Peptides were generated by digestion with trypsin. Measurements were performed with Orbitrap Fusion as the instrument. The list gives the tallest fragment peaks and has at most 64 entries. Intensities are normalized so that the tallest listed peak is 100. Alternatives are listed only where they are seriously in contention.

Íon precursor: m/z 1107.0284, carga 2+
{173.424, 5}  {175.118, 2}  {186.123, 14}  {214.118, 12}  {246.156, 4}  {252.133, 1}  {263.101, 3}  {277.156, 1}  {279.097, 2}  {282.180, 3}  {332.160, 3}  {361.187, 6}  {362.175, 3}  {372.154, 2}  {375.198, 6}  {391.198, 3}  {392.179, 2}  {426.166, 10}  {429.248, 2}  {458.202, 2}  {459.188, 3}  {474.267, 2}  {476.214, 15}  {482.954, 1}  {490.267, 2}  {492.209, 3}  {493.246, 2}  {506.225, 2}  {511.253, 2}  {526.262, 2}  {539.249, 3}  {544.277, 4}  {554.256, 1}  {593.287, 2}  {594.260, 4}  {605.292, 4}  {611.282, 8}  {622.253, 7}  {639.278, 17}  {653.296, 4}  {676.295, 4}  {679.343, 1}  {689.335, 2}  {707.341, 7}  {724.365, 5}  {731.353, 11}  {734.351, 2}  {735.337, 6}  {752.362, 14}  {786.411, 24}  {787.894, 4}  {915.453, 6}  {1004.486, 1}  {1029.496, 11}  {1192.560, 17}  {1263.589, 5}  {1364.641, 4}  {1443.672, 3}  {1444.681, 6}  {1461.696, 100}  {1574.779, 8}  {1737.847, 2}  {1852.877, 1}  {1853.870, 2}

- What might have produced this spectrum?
  NVFDYLPTAYNEPTNVEAR (0.99)

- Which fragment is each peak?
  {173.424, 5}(unassigned)  {175.118, 2}(y1)  {186.123, 14}(a2)  {214.118, 12}(b2)  {246.156, 4}(y2)  {252.133, 1}(unassigned)  {263.101, 3}(internal FD)  {277.156, 1}(internal YL)  {279.097, 2}(internal DY)  {282.180, 3}(unassigned)  {332.160, 3}(unassigned)  {361.187, 6}(b3)  {362.175, 3}(unassigned)  {372.154, 2}(unassigned)  {375.198, 6}(y3)  {391.198, 3}(unassigned)  {392.179, 2}(internal DYL)  {426.166, 10}(internal FDY)  {429.248, 2}(unassigned)  {458.202, 2}(b4-H2O)  {459.188, 3}(b4-NH3)  {474.267, 2}(y4)  {476.214, 15}(b4)  {482.954, 1}(unassigned)  {490.267, 2}(unassigned)  {492.209, 3}(unassigned)  {493.246, 2}(unassigned)  {506.225, 2}(unassigned)  {511.253, 2}(unassigned)  {526.262, 2}(unassigned)  {539.249, 3}(internal FDYL)  {544.277, 4}(unassigned)  {554.256, 1}(unassigned)  {593.287, 2}(unassigned)  {594.260, 4}(unassigned)  {605.292, 4}(unassigned)  {611.282, 8}(a5)  {622.253, 7}(b5-NH3)  {639.278, 17}(b5)  {653.296, 4}(unassigned)  {676.295, 4}(internal PTAYNE)  {679.343, 1}(unassigned)  {689.335, 2}(unassigned)  {707.341, 7}(unassigned)  {724.365, 5}(a6)  {731.353, 11}(y13++)  {734.351, 2}(b6-H2O)  {735.337, 6}(b6-NH3)  {752.362, 14}(b6)  {786.411, 24}(y7)  {787.894, 4}(y14++)  {915.453, 6}(y8)  {1004.486, 1}(unassigned)  {1029.496, 11}(y9)  {1192.560, 17}(y10)  {1263.589, 5}(y11)  {1364.641, 4}(y12)  {1443.672, 3}(unassigned)  {1444.681, 6}(y13-NH3)  {1461.696, 100}(y13)  {1574.779, 8}(y14)  {1737.847, 2}(y15)  {1852.877, 1}(y16)  {1853.870, 2}(y16 13C)